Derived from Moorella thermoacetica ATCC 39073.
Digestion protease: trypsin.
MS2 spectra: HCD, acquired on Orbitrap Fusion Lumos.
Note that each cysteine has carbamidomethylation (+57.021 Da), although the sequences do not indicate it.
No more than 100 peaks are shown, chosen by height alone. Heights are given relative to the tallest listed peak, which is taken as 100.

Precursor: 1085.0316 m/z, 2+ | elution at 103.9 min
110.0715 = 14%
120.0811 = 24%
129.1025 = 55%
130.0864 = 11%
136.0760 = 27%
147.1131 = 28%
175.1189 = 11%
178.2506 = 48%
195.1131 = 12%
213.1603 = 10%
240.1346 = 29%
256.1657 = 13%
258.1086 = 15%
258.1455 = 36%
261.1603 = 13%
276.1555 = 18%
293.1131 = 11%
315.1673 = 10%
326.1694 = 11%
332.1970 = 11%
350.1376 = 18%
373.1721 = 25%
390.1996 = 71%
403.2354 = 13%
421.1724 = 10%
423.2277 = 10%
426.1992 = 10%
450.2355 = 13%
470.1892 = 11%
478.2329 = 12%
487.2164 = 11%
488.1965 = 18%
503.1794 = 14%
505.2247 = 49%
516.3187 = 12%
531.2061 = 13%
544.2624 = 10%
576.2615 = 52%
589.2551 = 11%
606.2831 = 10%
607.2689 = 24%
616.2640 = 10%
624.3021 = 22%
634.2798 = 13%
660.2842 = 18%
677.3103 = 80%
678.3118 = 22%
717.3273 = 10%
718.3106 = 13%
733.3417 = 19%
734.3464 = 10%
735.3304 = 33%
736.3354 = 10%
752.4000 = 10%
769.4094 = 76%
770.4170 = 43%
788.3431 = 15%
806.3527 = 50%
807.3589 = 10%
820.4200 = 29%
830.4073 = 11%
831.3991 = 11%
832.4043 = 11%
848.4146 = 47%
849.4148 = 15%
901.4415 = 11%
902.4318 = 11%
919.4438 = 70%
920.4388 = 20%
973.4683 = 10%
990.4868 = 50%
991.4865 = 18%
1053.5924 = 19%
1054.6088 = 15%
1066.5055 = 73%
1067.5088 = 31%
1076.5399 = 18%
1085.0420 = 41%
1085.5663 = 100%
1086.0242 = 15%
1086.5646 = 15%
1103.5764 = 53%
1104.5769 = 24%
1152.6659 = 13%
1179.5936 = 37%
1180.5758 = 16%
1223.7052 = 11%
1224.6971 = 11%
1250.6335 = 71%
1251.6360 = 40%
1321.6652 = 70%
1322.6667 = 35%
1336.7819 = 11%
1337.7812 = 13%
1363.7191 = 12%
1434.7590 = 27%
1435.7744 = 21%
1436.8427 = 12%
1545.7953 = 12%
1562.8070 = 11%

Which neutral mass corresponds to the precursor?
The m/z less the proton mass (1.00728), all multiplied by 2, is 2168.049 Da.

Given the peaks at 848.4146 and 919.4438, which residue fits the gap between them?
The match is alanine (A): gap 71.0292, residue mass 71.0371.

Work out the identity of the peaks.
y1 +K 147.1131
y2 +E 276.1555
y3 +N 390.1996
y4 +D 505.2247
y5 +A 576.2615
y6 +T 677.3103
y7 +E 806.3527
y9 +FL 1066.5055
y10 +I 1179.5936
y12 +AA 1321.6652
y13 +I 1434.7590
y14 +Q 1562.8070
b2 +KE 258.1455
b3 +G 315.1673
b4 +Y 478.2329
b5 +E 607.2689
b6 +Q 735.3304
b7 +I 848.4146
b8 +A 919.4438
b9 +A 990.4868
b10 +I 1103.5764
b11 +F 1250.6335
b12 +L 1363.7191
y1-H2O 129.1025
y1-NH3 130.0864
y3-NH3 373.1721
y4-H2O 487.2164
y4-NH3 488.1965
y6-NH3 660.2842
y7-H2O 788.3431
y14-NH3 1545.7953
b2-H2O 240.1346
b5-H2O 589.2551
b6-H2O 717.3273
b6-NH3 718.3106
b7-H2O 830.4073
b7-NH3 831.3991
b8-H2O 901.4415
b8-NH3 902.4318
b9-NH3 973.4683
a4 450.2355
a7 820.4200
parent-NH3++ 1076.5399
parent++ 1085.0420
int(IAA) 256.1657
int(EQ) 258.1086
int(IF) 261.1603
int(YE) 293.1131
int(AIF) 332.1970
int(EGY) 350.1376
int(AAIF) 403.2354
int(YEQ) 421.1724
immonium F 120.0811
immonium Y 136.0760
y6 iso1 678.3118
b6 iso1 736.3354
y7 iso1 807.3589
b7-NH3 iso1 832.4043
b7 iso1 849.4148
b9 iso1 991.4865
y9 iso1 1067.5088
b10 iso1 1104.5769
b11 iso1 1251.6360
y12 iso1 1322.6667
y13 iso1 1435.7744

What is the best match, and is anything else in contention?
KEGYEQIAAIFLETADNEK
Est. probability: 0.90
Competing matches: none in contention

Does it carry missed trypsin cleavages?
No cut occurred after K1, so the count is 1.